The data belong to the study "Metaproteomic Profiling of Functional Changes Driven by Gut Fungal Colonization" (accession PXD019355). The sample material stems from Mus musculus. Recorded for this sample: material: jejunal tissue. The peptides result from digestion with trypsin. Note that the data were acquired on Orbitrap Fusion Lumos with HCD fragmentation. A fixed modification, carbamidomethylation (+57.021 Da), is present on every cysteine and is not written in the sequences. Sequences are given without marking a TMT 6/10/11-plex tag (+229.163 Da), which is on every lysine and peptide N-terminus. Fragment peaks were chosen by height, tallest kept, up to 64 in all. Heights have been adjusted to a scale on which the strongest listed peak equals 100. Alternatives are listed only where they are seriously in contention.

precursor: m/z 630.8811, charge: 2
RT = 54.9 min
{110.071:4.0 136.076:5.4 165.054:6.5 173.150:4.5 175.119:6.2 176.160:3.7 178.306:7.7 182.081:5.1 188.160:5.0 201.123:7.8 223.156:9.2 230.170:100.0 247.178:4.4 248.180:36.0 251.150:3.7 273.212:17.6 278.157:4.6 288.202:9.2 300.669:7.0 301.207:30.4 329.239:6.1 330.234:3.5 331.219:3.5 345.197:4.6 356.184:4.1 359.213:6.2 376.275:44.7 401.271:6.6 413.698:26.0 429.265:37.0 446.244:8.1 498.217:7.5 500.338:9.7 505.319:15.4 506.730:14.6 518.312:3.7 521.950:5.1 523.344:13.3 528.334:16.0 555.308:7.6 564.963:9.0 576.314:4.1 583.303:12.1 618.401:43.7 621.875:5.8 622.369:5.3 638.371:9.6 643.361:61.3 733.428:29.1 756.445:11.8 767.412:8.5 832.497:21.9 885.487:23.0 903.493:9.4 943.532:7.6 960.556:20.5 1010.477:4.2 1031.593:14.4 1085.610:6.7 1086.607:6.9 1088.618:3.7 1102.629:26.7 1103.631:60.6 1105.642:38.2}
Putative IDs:
1. AQVDLEK (99%)
Modified residues: only the fixed ones
Chemical formula: C50[13C]8H99N11[15N]2O17
Calculated mass: 1259.7491 Da
Intensity explained: 53%
Bond coverage: 6 of 6
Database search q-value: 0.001
From protein: E3 ubiquitin-protein ligase TRIM31 (Trim31, Q8R0K2)
Residues: 171-177
Protein's organism: Mus musculus
Neutral mass: 1259.748 Da
Marked peaks: y1 376.275, y2 505.319, y3 618.401, y4 733.428, y5 832.497, y6 960.556, b1 301.207, b2 429.265, b3 528.334, b4 643.361, b5 756.445, b6 885.487, y6-NH3 943.532, a1 273.212, a2 401.271, a3 500.338, p-H2O 2+ 621.875, p-NH3 2+ 622.369, whole tag 230.170